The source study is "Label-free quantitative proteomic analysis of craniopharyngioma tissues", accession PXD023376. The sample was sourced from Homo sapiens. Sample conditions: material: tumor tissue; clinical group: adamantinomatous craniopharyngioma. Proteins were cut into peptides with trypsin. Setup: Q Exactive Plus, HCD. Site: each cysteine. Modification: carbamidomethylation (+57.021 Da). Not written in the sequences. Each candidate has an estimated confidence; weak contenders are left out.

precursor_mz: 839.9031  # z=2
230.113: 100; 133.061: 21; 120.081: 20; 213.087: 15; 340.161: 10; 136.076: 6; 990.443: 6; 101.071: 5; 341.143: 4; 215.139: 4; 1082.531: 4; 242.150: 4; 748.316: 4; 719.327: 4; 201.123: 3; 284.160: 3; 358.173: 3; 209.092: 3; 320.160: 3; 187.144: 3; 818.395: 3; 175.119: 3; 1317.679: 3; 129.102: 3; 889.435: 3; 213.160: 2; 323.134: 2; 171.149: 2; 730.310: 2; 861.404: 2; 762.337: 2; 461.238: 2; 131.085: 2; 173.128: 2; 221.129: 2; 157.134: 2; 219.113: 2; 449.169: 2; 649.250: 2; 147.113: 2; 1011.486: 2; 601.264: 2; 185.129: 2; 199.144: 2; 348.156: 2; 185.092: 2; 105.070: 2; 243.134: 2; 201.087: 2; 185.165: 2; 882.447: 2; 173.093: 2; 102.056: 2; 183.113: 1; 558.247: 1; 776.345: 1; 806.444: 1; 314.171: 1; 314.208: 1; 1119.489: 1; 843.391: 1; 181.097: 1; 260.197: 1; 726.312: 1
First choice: VTTMDAELEFAIQPN (99%)
Modified residues: none | Elemental formula: C73H115N17O26S | Calculated mass: 1677.7920 Da | Matched intensity: 77% | Cleavages seen: 7 of 14 | Observed mass: 1677.792 Da | Order not shown by the fragments: V1-T2, T3-E7, F10-I12
Peak annotations:
- 230.113: y2
- 133.061: y1
- 120.081: immonium F
- 213.087: y2-NH3
- 340.161: y3-H2O
- 990.443: b9
- 101.071: immonium Q
- 341.143: y3-NH3
- 215.139: int(EL-CO)
- 242.150: int(IQ)
- 748.316: b7
- 201.123: b2
- 284.160: b3-H2O
- 358.173: y3
- 818.395: y7
- 730.310: b7-H2O
- 861.404: b8
- 461.238: int(LEFA)
- 173.128: a2
- 157.134: int(AI-CO)
- 219.113: int(FA)
- 449.169: int(TTMD)
- 601.264: b6-H2O
- 185.129: int(AI)
- 348.156: int(EFA)
- 243.134: int(EL)
- 201.087: int(AE)
- 173.093: int(AE-CO)
- 102.056: immonium E
- 183.113: b2-H2O
- 314.171: int(AEL)
- 843.391: b8-H2O